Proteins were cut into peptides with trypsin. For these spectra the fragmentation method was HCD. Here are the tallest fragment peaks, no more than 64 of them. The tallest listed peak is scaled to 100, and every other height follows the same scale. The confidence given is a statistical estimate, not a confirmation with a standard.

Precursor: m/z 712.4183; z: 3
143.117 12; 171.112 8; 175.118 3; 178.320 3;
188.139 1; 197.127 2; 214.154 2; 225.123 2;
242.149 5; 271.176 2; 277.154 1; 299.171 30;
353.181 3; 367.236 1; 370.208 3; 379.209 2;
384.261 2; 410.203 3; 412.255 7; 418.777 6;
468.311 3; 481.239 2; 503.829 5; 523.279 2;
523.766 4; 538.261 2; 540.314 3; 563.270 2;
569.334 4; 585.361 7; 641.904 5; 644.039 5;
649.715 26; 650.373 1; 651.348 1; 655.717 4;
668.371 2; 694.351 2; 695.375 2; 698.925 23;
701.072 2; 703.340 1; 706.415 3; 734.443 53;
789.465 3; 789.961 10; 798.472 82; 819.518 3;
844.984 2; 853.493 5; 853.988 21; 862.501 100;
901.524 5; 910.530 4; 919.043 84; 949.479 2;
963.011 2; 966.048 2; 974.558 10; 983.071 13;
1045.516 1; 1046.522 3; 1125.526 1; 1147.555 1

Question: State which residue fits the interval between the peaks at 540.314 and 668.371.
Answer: Gap: 128.057 | Match: glutamine (Q) | Residue mass: 128.059

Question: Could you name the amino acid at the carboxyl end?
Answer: That is arginine (R).

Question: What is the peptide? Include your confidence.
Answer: GLQLQQANLYAVPLRPVVR (confidence 0.99)

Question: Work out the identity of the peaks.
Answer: 143.117 (a2) | 171.112 (b2) | 175.118 (y1) | 197.127 (VP internal) | 214.154 (LQ-CO internal) | 242.149 (LQ internal) | 271.176 (a3) | 277.154 (LY internal) | 299.171 (b3) | 370.208 (QLQ internal) | 384.261 (a4) | 412.255 (b4) | 418.777 (y7^2) | 468.311 (y8^2) | 503.829 (y9^2) | 540.314 (b5) | 585.361 (y10^2) | 641.904 (y11^2) | 651.348 (b6-NH3) | 655.717 (y17^3) | 668.371 (b6) | 698.925 (y12^2) | 706.415 (precursor-H2O^3) | 734.443 (y13^2) | 789.961 (y14-NH3^2) | 798.472 (y14^2) | 819.518 (y7-NH3) | 853.988 (y15-NH3^2) | 862.501 (y15^2) | 910.530 (y16-NH3^2) | 919.043 (y16^2) | 974.558 (y17-NH3^2) | 983.071 (y17^2)